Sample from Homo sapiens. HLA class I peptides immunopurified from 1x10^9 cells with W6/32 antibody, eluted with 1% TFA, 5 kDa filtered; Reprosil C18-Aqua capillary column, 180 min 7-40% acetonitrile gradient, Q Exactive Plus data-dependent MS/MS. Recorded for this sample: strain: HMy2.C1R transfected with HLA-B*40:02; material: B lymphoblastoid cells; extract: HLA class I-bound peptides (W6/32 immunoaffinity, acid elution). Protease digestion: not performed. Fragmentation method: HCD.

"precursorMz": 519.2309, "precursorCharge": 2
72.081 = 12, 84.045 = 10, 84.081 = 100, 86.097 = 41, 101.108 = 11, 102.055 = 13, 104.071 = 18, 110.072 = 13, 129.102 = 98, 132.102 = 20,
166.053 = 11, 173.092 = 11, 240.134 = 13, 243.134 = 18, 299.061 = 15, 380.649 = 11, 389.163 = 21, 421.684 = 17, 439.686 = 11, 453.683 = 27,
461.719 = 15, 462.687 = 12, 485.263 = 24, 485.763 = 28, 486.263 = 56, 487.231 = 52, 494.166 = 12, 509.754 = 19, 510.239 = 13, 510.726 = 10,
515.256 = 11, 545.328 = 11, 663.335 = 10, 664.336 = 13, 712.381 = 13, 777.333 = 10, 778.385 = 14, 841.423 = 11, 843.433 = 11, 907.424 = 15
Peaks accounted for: y1 +L (132.10) | b4 (515.26) | b6++ +M[+15.9949]D (389.16) | b7++ +E (453.68) | y2-H2O (243.13) | b6-NH3++ (380.65) | a1 (101.11) | p-CH4SO++ (487.23) | imm. E-H2O (84.05) | imm. K-NH3 (84.08) | imm. L/I (86.10) | imm. E (102.06)
Peptide matches:
#1 KDRDM[+15.9949]DEL 90%
Mods: oxidation on M5
Formula: C40H68N12O18S
Calculated monoisotopic mass: 1036.4495 Da
Precursor error: -2.2 ppm
Share of listed intensity explained: 39%
Cleavages seen: 3 of 7
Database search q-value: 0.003
Protein match: Sodium/potassium-transporting ATPase subunit alpha-1 (ATP1A1, P05023)
Neutral mass: 1036.447 Da
Order taken from the database: K1-D4, M5-D6